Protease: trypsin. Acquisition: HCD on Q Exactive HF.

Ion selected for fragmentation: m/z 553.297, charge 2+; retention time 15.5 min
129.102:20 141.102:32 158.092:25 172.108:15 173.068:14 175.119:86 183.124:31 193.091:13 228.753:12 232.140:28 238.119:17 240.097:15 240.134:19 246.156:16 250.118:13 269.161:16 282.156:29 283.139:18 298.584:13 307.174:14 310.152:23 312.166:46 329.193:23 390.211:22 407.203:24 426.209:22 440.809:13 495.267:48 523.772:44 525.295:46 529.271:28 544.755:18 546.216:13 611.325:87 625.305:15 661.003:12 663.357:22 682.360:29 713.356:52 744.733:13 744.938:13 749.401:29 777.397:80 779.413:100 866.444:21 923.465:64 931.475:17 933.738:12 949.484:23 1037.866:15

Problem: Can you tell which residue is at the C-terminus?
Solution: Arginine (R).

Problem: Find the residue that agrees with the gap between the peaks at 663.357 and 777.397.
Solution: A difference of 114.040 is observed; it matches asparagine (N), residue mass 114.043.

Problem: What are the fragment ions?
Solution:
mz,ion
175.12,y1 +R
232.14,y2 +G
329.19,y3 +P
611.33,y6 +PAN
682.36,y7 +A
779.41,y8 +P
390.21,y8++
866.44,y9 +S
923.47,y10 +G
183.12,b1 +(+26.02)-R
495.27,b5
663.36,b7 +PA
777.40,b8 +N
931.48,b10 +PG
158.09,y1-NH3
312.17,y3-NH3
426.21,y4-NH3
310.15,b3-NH3
407.20,b4-NH3
749.40,a8
240.13,APA internal
283.14,PAN internal

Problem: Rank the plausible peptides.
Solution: (+26.02)-RGSPAPANPGR, fairly confident

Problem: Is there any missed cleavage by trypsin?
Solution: Missed after R1; count 1.

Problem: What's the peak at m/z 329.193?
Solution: m/z 329.193 corresponds to y3, i.e. the last 3 residues (PGR), charge 1+.

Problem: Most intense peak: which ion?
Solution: m/z 779.413: y8, the last 8 residues (PAPANPGR), charge 1+.